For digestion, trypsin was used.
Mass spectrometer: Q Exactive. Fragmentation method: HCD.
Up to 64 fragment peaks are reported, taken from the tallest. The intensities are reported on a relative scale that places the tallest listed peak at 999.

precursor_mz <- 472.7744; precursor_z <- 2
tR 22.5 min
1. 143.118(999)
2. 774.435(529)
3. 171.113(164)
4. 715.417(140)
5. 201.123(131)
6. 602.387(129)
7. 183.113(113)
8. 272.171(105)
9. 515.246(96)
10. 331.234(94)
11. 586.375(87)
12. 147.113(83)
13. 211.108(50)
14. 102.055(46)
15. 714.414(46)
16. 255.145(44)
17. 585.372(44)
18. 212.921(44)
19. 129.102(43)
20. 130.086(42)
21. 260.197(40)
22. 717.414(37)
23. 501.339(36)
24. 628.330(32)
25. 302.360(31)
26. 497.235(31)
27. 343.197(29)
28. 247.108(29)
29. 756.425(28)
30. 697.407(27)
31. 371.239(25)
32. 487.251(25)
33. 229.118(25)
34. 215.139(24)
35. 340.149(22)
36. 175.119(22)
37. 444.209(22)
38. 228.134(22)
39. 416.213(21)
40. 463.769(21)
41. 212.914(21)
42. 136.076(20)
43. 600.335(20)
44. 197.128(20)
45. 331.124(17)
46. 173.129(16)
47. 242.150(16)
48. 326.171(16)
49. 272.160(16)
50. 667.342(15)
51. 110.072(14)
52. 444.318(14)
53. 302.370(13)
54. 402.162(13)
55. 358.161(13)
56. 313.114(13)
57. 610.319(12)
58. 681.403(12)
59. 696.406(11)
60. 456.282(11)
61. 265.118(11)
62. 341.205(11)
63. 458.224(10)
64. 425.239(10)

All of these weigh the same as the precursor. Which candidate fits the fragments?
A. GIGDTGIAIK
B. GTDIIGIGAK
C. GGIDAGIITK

A; GIGDTGIAIK. Counting the matched b and y ions gives 11 for A, 1 for B and 4 for C.

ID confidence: almost certain
Peak assignments: 129.102 [y1-H2O] | 130.086 [y1-NH3] | 143.118 [a2] | 147.113 [y1] | 171.113 [b2] | 228.134 [b3] | 242.150 [internal GIA] | 260.197 [y2] | 272.160 [internal TGI] | 331.124 [internal GDTG] | 331.234 [y3] | 343.197 [internal TGIA] | 416.213 [a5] | 444.209 [b5] | 444.318 [y4] | 463.769 [p-H2O++] | 501.339 [y5] | 602.387 [y6] | 667.342 [b8-H2O] | 717.414 [y7] | 756.425 [y8-H2O] | 774.435 [y8]